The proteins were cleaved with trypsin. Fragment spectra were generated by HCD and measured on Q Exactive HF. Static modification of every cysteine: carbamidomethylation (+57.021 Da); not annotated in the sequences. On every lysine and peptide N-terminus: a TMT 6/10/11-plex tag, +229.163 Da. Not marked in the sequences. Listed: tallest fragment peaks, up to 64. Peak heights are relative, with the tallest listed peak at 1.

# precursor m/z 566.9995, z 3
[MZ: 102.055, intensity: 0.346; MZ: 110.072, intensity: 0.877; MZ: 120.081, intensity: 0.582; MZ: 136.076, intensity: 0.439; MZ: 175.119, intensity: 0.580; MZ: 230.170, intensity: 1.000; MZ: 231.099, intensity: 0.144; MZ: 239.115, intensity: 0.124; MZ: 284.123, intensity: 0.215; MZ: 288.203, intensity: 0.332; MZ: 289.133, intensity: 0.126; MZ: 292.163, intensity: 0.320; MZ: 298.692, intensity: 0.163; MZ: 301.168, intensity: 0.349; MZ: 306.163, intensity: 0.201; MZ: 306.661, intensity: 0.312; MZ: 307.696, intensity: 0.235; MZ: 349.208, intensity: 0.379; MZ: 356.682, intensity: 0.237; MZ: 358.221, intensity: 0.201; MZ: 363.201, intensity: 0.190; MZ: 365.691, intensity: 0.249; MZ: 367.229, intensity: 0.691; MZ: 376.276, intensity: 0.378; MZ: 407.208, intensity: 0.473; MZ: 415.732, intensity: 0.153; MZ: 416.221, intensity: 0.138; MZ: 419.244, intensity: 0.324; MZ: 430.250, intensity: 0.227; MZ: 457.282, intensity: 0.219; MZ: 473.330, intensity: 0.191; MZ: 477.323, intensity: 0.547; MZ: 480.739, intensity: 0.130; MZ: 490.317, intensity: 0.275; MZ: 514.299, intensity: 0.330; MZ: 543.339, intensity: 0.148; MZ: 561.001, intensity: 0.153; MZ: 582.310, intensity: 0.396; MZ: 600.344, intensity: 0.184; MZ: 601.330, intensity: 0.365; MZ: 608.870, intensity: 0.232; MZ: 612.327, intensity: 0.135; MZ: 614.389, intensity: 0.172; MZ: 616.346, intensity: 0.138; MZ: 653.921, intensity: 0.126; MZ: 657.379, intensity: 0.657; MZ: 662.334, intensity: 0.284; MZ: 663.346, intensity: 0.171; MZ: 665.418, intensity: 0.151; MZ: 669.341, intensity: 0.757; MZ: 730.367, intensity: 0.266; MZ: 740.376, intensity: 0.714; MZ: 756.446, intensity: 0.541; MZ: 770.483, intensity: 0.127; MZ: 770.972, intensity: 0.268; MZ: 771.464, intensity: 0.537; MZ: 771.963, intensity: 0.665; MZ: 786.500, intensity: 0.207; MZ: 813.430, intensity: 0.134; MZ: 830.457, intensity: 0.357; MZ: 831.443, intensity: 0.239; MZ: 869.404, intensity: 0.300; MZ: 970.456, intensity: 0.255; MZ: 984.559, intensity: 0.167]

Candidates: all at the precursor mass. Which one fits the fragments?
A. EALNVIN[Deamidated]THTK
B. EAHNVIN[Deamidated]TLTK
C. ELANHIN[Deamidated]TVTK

Pick A, EALNVIN[Deamidated]THTK. Count of matched b and y ions: 12 for A, 3 for B and 4 for C.

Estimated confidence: 99%
Annotation: 102.055 (E immonium); 110.072 (H immonium); 230.170 (whole tag); 298.692 (y3-18(2+)); 307.696 (y3(2+)); 358.221 (y4(2+)); 376.276 (y1); 415.732 (y5(2+)); 430.250 (b2); 477.323 (y2); 543.339 (b3); 561.001 (p-18(3+)); 614.389 (y3); 657.379 (b4); 756.446 (b5); 813.430 (y5-17); 830.457 (y5); 984.559 (b7)